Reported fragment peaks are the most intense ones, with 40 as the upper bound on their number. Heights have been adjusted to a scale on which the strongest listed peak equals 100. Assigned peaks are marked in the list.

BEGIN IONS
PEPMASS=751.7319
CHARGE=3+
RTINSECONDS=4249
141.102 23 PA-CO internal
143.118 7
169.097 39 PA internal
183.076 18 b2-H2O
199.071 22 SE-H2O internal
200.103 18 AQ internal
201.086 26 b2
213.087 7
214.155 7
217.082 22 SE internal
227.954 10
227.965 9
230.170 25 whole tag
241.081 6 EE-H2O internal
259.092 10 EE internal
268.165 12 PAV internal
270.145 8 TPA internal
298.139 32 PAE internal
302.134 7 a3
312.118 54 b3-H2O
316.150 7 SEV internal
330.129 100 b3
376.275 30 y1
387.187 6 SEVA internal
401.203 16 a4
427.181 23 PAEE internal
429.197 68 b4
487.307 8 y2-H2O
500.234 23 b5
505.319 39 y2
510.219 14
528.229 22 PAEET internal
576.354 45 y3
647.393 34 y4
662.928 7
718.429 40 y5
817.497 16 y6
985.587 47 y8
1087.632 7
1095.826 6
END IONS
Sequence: (+42.01)-ASEVAQIPAEETPAVAAAEK(+229.16) (0.99)
Mods: acetylation on the N-terminus and a TMT 6/10/11-plex tag on K20
Chemical formula: C95[13C]4H162N23[15N]O35
Precursor mass error: -0.0 ppm
Matched intensity: 92%
From protein: Failed axon connections (fax, Q95RI5)
Position in protein: 2-21
Precursor neutral mass: 2252.174 Da

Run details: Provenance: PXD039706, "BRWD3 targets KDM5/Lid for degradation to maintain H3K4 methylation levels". The sample originates from Drosophila melanogaster. The study asks how the Cul4-DDB1 substrate receptor BRWD3 controls H3K4 methylation in Drosophila. Anti-HA immunoprecipitates from embryos expressing BRWD3-HA and from Oregon-R control embryos (three biological replicates each) were TMT-labelled, pooled and analysed together to find BRWD3 interactors. Experimental condition: material: embryos; time: 18-24 h after egg laying; extract: anti-HA immunoprecipitation; mixed conditions: BRWD3-HA IP and Oregon-R control IP, 3 replicates each. Digestion was done with trypsin. Setup: Orbitrap Fusion, HCD.